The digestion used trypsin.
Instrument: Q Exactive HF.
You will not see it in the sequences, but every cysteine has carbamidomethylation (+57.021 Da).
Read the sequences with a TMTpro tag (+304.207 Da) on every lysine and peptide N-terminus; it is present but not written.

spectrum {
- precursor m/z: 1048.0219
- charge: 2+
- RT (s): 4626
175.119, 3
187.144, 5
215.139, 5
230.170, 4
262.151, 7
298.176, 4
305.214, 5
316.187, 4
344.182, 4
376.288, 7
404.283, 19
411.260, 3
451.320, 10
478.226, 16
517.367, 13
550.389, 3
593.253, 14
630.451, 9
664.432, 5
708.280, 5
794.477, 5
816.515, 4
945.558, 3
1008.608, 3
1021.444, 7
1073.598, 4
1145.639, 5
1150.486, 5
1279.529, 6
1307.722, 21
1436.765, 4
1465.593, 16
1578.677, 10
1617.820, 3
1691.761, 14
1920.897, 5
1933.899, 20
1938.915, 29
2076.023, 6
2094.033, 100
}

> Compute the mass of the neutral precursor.
The value is 2094.029 Da, the product of (m/z − 1.00728) and 2.

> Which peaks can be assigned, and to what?
175.119	y1
262.151	y2
478.226	y4
593.253	y5
708.280	y6
1021.444	y9
1150.486	y10
1279.529	y11
1465.593	y13
1578.677	y14
1691.761	y15
404.283	b1
517.367	b2
630.451	b3
816.515	b5
945.558	b6
1145.639	b8
1617.820	b12
376.288	a1
305.214	intact tag

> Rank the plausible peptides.
#1 VLLGEEEALEDDSESR, 99%

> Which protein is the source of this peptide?
Huntingtin (Htt, P51111), residues 413 to 428.

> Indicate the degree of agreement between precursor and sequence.
That is an error of +0.2 ppm, since the calculated m/z is 1048.0217.

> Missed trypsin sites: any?
No, none.

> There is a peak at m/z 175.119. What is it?
m/z 175.119 is due to y1, that is, the last residue (R), charge 1+.